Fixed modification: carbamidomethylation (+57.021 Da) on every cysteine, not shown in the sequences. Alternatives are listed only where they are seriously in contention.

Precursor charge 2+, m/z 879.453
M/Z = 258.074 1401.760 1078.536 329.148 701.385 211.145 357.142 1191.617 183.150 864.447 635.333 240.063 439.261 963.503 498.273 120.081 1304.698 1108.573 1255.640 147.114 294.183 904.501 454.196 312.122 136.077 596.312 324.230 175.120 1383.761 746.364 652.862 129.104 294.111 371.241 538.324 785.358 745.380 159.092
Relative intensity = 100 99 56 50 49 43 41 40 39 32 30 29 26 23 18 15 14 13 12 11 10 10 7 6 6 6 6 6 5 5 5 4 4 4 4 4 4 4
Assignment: [+27.9949]-DNVPLIDVTQHGFFK
Posterior probability: 85%
PTMs: formylation on the N-terminus | Calculated monoisotopic mass: 1756.8784 Da | Matched intensity: 88% | Neutral mass: 1756.891 Da
Assignments:
m/z 258.07: b2
m/z 1401.76: y12
m/z 1078.54: y9
m/z 329.15: a3
m/z 701.39: y12(2+)
m/z 211.15: int. PL
m/z 357.14: b3
m/z 1191.62: y10
m/z 183.15: int. PL-CO
m/z 864.45: y7
m/z 635.33: y5
m/z 240.06: b2-H2O
m/z 963.50: y8
m/z 498.27: y4
m/z 120.08: immonium F
m/z 1304.70: y11
m/z 147.11: y1
m/z 294.18: y2
m/z 454.20: b4
m/z 596.31: y10(2+)
m/z 324.23: int. PLI
m/z 1383.76: y12-H2O
m/z 746.36: y6-NH3
m/z 652.86: y11(2+)
m/z 129.10: y1-H2O
m/z 538.32: int. PLIDV

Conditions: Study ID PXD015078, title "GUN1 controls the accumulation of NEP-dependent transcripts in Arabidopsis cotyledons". Organism: Arabidopsis thaliana. Proteins were subjected to digestion with trypsin. Note that the instrument was Q Exactive.